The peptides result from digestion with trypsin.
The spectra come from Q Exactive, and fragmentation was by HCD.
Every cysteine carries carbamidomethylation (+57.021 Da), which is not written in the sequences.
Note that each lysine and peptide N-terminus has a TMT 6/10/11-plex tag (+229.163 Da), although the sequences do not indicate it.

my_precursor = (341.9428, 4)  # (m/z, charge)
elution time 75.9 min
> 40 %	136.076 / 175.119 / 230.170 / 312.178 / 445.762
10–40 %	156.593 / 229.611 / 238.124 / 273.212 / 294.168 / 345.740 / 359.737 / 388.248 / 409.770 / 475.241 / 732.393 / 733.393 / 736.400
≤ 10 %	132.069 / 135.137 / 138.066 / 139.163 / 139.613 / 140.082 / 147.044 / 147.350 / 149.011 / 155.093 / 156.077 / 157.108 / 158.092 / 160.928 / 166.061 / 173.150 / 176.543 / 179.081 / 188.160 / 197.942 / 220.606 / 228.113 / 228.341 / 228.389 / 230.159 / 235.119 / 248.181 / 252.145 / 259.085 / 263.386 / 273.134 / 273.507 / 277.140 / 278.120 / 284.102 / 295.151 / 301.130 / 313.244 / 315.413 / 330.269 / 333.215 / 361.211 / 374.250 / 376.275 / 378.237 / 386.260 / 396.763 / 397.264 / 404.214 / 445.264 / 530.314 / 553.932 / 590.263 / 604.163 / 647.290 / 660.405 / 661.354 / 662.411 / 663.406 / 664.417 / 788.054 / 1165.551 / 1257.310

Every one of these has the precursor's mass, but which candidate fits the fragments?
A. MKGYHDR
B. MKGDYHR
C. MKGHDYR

Best fit: B
Tally of matched b and y ions: 6 for A, 11 for B and 6 for C.

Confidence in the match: 99%
Peak identities:
  175.119 y1
  312.178 y2
  156.593 y2++
  475.241 y3
  238.124 y3++
  590.263 y4
  647.290 y5
  361.211 b1
  359.737 b2++
  388.248 b3++
  445.762 b4++
  157.108 y1-H2O
  158.092 y1-NH3
  294.168 y2-H2O
  295.151 y2-NH3
  229.611 y3-NH3++
  333.215 a1
  273.134 int YH-CO
  301.130 int YH
  530.314 int KGD
  136.076 immonium Y
  230.170 intact tag